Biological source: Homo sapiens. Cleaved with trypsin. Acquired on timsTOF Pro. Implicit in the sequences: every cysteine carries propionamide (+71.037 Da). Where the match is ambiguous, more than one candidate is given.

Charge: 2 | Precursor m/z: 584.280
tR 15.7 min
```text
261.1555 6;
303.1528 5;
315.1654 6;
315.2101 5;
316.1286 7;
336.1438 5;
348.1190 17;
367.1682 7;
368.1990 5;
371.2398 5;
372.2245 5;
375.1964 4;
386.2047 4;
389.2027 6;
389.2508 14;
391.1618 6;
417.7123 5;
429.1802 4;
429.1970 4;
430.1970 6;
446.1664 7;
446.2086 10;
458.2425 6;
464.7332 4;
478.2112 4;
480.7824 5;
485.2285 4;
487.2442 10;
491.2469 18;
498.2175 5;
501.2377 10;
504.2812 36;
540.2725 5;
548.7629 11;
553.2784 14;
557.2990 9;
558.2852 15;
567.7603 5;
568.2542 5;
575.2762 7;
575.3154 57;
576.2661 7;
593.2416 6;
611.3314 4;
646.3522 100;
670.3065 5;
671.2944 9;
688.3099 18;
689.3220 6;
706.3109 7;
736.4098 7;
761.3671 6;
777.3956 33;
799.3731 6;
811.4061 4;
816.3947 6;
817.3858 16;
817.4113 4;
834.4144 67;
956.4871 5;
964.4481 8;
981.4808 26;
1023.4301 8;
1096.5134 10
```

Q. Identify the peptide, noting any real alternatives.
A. ADFGMAADKNK - very high, 99%

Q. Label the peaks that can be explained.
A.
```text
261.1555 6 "y2";
303.1528 5 "?";
315.1654 6 "y6-NH3++";
315.2101 5 "?";
316.1286 7 "b3-H2O";
336.1438 5 "?";
348.1190 17 "?";
367.1682 7 "?";
368.1990 5 "?";
371.2398 5 "y3-H2O";
372.2245 5 "y3-NH3";
375.1964 4 "?";
386.2047 4 "AADK internal";
389.2027 6 "y7++";
389.2508 14 "y3";
391.1618 6 "b4";
417.7123 5 "y8++";
429.1802 4 "?";
429.1970 4 "?";
430.1970 6 "?";
446.1664 7 "?";
446.2086 10 "?";
458.2425 6 "?";
464.7332 4 "?";
478.2112 4 "?";
480.7824 5 "?";
485.2285 4 "?";
487.2442 10 "y4-NH3";
491.2469 18 "y9++";
498.2175 5 "?";
501.2377 10 "?";
504.2812 36 "y4";
540.2725 5 "?";
548.7629 11 "y10++";
553.2784 14 "?";
557.2990 9 "y5-H2O";
558.2852 15 "y5-NH3";
567.7603 5 "?";
568.2542 5 "?";
575.2762 7 "prec-H2O++";
575.3154 57 "y5";
576.2661 7 "?";
593.2416 6 "b6";
611.3314 4 "?";
646.3522 100 "y6";
670.3065 5 "?";
671.2944 9 "?";
688.3099 18 "?";
689.3220 6 "?";
706.3109 7 "?";
736.4098 7 "?";
761.3671 6 "?";
777.3956 33 "y7";
799.3731 6 "?";
811.4061 4 "?";
816.3947 6 "y8-H2O";
817.3858 16 "y8-NH3";
817.4113 4 "?";
834.4144 67 "y8";
956.4871 5 "?";
964.4481 8 "y9-NH3";
981.4808 26 "y9";
1023.4301 8 "?";
1096.5134 10 "y10"
```

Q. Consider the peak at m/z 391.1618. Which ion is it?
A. m/z 391.1618, ion b4, the first 4 residues (ADFG), charge 1+.